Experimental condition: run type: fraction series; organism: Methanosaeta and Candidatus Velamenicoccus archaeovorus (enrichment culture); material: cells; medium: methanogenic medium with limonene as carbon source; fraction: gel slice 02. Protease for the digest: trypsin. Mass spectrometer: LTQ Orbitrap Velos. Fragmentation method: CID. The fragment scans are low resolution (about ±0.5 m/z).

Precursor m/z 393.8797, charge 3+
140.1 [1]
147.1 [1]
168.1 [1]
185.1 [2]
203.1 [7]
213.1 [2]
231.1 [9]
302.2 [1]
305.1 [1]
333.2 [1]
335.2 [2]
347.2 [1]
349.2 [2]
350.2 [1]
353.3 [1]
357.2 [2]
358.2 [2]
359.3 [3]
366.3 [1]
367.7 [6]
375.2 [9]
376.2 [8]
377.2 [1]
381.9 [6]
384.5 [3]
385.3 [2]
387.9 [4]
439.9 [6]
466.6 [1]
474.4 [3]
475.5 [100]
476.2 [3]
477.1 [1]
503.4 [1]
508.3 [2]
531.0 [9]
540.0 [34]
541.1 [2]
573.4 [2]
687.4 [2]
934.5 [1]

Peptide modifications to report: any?
The answer is no.

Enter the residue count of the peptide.
Peptide length = 10 residues.

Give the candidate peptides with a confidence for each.
TEAFEKDLVK
How sure: 99%
Also possible: none found

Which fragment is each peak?
203.1 -> a2 | 231.1 -> b2 | 359.3 -> y3 | 387.9 -> p-H2O+++ | 439.9 -> y7++ | 474.4 -> y4 | 475.5 -> y8++ | 531.0 -> y9-H2O++ | 540.0 -> y9++

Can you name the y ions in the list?
y3, y4, y7, y8 and y9.

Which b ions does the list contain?
b2.